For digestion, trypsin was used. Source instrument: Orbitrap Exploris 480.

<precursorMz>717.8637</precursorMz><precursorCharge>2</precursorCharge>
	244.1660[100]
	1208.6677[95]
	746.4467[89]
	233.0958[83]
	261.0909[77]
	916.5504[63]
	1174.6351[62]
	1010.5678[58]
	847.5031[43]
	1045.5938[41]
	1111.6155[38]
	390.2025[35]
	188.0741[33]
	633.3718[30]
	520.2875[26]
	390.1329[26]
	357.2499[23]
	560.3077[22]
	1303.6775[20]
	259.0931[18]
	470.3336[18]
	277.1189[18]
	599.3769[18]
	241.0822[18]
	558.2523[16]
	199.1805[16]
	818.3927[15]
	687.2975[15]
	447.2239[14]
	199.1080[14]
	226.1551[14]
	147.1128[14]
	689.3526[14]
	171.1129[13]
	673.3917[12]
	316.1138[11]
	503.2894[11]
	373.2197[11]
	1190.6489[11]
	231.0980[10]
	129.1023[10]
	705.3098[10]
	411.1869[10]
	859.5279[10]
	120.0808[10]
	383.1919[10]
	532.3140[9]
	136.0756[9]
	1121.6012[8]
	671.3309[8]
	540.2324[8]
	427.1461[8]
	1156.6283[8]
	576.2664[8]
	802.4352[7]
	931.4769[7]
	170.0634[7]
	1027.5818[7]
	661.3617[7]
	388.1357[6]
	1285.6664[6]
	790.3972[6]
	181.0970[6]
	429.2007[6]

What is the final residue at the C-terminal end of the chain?
Lysine [K].

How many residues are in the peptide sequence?
Residues: 12.

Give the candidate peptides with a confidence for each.
* MEEEGIFELLPK (99%)

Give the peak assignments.
244.1660 y2, 746.4467 y6, 233.0958 a2, 261.0909 b2, 916.5504 y8, 1174.6351 y10, 1045.5938 y9, 390.2025 internal IFE, 390.1329 b3, 357.2499 y3, 1303.6775 y11, 259.0931 internal EE, 470.3336 y4, 277.1189 internal FE, 599.3769 y5, 241.0822 internal EE-18, 447.2239 internal EGIF, 226.1551 y2-18, 147.1128 y1, 171.1129 internal GI, 316.1138 internal EEG, 503.2894 internal IFEL, 231.0980 internal EE-28, 129.1023 y1-18, 859.5279 y7, 120.0808 imm F, 1156.6283 y10-18, 1027.5818 y9-18, 388.1357 internal EEE, 1285.6664 y11-18, 429.2007 internal EEGI